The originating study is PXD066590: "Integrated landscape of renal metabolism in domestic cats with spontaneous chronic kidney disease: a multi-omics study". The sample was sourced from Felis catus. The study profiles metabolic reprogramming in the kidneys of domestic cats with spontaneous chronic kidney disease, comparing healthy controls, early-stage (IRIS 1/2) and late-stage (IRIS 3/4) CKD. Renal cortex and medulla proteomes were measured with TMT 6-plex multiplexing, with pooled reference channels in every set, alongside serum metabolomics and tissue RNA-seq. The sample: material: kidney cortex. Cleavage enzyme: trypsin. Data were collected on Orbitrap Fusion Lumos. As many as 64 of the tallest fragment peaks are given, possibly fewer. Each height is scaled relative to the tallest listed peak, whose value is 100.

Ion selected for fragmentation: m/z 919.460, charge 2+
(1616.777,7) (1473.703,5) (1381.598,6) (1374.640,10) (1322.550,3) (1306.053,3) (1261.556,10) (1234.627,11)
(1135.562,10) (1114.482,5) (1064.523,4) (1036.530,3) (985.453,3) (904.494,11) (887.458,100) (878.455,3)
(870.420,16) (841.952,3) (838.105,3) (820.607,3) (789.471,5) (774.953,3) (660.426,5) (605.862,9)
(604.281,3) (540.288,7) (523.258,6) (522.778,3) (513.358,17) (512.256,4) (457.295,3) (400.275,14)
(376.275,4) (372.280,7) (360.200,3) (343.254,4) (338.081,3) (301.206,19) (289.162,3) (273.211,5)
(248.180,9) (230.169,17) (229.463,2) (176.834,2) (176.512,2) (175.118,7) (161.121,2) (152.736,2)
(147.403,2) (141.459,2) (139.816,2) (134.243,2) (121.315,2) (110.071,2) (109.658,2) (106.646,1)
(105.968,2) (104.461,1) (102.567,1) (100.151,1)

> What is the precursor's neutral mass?
It comes to 1836.905 Da, via (m/z − 1.00728) × 2.

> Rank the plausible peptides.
{"[+229.1629]-AVIFEDC[+57.0215]AVPM[+15.9949]ANR": "99%"}

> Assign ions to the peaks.
y1 (175.118), whole tag (230.169), a1 (273.211), y2 (289.162), b1 (301.206), y3 (360.200), a2 (372.280), b2 (400.275), b3 (513.358), y5-CH4SO (540.288), y5 (604.281), b4 (660.426), b5 (789.471), y8-CH4SO (870.420), precursor-CH4SO 2+ (887.458), b6 (904.494), y9-CH4SO (985.453), a7 (1036.530), b7 (1064.523), b8 (1135.562), b9 (1234.627), y11-CH4SO (1261.556), y12-CH4SO (1374.640), y13-CH4SO (1473.703)

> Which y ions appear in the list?
y1, y2, y3 and y5.

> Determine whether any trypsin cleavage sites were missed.
No missed sites.